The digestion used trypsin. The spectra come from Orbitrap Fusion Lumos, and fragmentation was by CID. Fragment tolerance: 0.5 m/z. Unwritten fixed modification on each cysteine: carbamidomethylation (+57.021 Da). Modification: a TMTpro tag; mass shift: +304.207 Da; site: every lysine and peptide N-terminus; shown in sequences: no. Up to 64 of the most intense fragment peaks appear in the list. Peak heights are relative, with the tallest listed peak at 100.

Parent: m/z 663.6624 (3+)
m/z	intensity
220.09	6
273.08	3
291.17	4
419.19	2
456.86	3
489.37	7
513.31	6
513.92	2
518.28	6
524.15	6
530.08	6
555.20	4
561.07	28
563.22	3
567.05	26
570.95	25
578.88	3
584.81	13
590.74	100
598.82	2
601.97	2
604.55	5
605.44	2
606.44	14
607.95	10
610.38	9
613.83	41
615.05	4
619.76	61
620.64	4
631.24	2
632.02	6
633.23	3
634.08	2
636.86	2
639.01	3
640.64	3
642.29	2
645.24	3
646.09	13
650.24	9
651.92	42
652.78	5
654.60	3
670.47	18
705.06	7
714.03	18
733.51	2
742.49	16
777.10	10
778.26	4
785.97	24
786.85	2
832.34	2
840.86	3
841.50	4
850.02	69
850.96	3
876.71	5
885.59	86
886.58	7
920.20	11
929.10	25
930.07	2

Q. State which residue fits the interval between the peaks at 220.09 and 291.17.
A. A residue mass of 71.04, that of alanine (A), matches the observed gap of 71.08.

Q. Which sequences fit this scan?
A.
1. REHANIDAQSGSQASN: 99%

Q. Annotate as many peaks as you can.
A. 590.74 -> b14^3; 885.59 -> b14^2; 850.02 -> b13^2; 619.76 -> b15^3; 567.05 -> b13^3; 570.95 -> b7^2; 929.10 -> b15^2; 785.97 -> b12^2; 714.03 -> b10^2; 670.47 -> b9^2; 742.49 -> b11^2; 606.44 -> b8^2; 920.20 -> b15-H2O^2; 777.10 -> b12-H2O^2; 650.24 -> y7; 220.09 -> y2; 291.17 -> y3; 563.22 -> y6; 419.19 -> y4